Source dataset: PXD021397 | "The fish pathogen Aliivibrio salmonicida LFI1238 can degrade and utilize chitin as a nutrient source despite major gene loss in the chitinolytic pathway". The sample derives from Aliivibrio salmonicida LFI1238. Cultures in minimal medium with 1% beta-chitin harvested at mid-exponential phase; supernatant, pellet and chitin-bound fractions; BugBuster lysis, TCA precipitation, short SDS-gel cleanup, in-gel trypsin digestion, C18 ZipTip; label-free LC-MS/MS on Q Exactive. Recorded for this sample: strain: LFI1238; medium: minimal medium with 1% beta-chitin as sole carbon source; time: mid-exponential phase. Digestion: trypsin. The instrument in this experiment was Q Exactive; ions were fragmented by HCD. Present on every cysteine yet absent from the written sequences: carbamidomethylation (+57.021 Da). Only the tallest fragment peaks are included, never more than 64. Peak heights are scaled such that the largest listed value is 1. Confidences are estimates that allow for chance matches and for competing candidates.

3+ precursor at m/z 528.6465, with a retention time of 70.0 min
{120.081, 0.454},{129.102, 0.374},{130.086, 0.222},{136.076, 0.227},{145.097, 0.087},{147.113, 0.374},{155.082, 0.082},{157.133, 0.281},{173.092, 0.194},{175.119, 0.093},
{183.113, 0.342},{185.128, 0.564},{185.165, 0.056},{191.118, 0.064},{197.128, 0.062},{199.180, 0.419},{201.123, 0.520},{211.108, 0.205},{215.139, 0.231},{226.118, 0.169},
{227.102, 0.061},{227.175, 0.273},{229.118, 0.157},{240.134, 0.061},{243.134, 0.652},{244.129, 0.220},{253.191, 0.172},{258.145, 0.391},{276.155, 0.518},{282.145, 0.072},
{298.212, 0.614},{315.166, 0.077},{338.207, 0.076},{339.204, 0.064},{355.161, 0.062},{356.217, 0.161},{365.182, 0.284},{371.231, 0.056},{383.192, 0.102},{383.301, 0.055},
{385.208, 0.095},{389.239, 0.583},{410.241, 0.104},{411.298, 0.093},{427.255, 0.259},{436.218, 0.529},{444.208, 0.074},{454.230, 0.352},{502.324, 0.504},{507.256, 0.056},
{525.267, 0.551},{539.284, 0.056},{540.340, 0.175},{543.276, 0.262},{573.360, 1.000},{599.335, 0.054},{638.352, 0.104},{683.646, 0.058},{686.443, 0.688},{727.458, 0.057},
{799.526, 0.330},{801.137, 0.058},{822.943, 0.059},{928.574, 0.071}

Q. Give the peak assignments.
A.
147.113  y1 +K
276.155  y2 +E
389.239  y3 +L
502.324  y4 +I
573.360  y5 +A
686.443  y6 +I
799.526  y7 +L
928.574  y8 +E
229.118  b2 +EV
543.276  b6
129.102  y1-H2O
130.086  y1-NH3
258.145  y2-H2O
371.231  y3-H2O
211.108  b2-H2O
282.145  b3-H2O
383.192  b4-H2O
454.230  b5-H2O
525.267  b6-H2O
638.352  b7-H2O
201.123  a2
145.097  int AT-CO
155.082  int AT-H2O
157.133  int AL-CO
173.092  int AT
185.128  int AL
199.180  int LI-CO
215.139  int LE-CO
226.118  int ATA-H2O
227.175  int LI
243.134  int LE
244.129  int ATA
298.212  int LIA
315.166  int ATAA
338.207  int LEL-H2O
356.217  int LEL
385.208  int AALE
411.298  int LIAI
427.255  int ALEL

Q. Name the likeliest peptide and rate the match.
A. EVATAALELIAILEK
How sure: 0.99
Close rivals: none close

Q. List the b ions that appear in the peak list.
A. b2 and b6.

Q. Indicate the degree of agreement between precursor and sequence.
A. m/z calculated: 528.6467. Resulting error: -0.3 ppm.

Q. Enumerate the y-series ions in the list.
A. y1, y2, y3, y4, y5, y6, y7 and y8.

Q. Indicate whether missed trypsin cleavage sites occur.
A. Zero missed sites.